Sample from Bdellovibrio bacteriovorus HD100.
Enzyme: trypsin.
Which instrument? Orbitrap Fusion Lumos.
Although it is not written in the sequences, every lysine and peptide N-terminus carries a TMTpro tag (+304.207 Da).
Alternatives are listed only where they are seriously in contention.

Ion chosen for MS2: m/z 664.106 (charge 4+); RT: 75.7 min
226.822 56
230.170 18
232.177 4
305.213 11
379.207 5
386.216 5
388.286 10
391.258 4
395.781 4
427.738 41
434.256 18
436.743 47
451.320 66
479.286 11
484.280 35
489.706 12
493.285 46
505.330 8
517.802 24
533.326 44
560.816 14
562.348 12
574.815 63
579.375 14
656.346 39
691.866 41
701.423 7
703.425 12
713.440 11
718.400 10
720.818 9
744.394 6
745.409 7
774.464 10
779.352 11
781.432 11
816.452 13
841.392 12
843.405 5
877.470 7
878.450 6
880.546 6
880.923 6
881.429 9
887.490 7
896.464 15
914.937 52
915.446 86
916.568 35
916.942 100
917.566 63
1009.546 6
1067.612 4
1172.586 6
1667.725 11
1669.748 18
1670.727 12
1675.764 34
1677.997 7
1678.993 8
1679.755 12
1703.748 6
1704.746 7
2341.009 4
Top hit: THVETIYYAYVLDSDQK - 0.98
Mods: only the fixed ones
Chemical formula: C109[13C]14H187N23[15N]4O37
Theoretical neutral mass: 2652.3932 Da
Share of listed intensity explained: 36%
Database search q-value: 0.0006
Protein match: Magnesium transporter MgtE (mgtE, Q6MK67)
Species: Bdellovibrio bacteriovorus
Precursor neutral mass: 2652.395 Da
Identified fragments:
* 451.320 = y1
* 579.375 = y2
* 781.432 = y4
* 896.464 = y5
* 1009.546 = y6
* 386.216 = b4^2
* 436.743 = b5^2
* 493.285 = b6^2
* 574.815 = b7^2
* 656.346 = b8^2
* 691.866 = b9^2
* 562.348 = y2-NH3
* 878.450 = y5-H2O
* 744.394 = y10-H2O^2
* 427.738 = b5-H2O^2
* 484.280 = b6-H2O^2
* 305.213 = whole tag